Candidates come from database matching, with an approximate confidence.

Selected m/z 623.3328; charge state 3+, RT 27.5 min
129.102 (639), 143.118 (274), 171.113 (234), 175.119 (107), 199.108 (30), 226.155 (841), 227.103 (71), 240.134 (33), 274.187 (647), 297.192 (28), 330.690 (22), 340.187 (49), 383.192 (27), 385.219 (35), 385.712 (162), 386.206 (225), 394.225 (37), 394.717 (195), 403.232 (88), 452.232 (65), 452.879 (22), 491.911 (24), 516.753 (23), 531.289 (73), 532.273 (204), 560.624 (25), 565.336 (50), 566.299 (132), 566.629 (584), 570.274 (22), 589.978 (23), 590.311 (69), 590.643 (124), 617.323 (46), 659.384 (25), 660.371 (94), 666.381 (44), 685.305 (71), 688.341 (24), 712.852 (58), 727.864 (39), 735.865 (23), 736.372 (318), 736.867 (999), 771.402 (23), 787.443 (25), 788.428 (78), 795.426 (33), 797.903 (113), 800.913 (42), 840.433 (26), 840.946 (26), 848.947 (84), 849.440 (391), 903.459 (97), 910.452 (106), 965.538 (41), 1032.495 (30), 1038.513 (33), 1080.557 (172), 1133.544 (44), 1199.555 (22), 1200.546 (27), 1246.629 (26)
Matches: {"VAPKPELTEDQKQ[Deamidated]EVR": "95%"}
Theoretical neutral mass: 1866.9687 Da
Error: +4.2 ppm
Explained intensity: 78%
Backbone bonds with an ion: 15 of 15
Protein: Centrin-1 (CETN1, Q12798)
Protein's organism: Homo sapiens
Stretches of unproven order: none
Explained peaks: y1+ 175.119 | y2+ 274.187 | y3+ 403.232 | y4+ 532.273 | y5+ 660.371 | y5++ 330.690 | y6+ 788.428 | y6++ 394.717 | y7+ 903.459 | y7++ 452.232 | y8+ 1032.495 | y8++ 516.753 | y9+ 1133.544 | y10+ 1246.629 | y11++ 688.341 | y12++ 736.867 | y13++ 800.913 | y14++ 849.440 | y14+++ 566.629 | y15+++ 590.311 | b2+ 171.113 | b9+ 965.538 | b10+ 1080.557 | b14++ 797.903 | y3-H2O+ 385.219 | y3-NH3+ 386.206 | y6-NH3+ 771.402 | y6-H2O++ 385.712 | y12-H2O++ 727.864 | y14-H2O++ 840.433 | a2+ 143.118 | parent-H2O+++ 617.323 | int. PE-CO 199.108 | int. PK 226.155 | int. PE 227.103 | int. APK 297.192 | int. PEL 340.187 | int. PKPEL 565.336 | int. PELTE 570.274 | int. PKPELT 666.381 | int. PELTED 685.305 | y15+++ iso1 590.643

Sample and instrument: The sample was prepared from Homo sapiens. Enzymatic digestion was performed using trypsin. Dissociation method: HCD.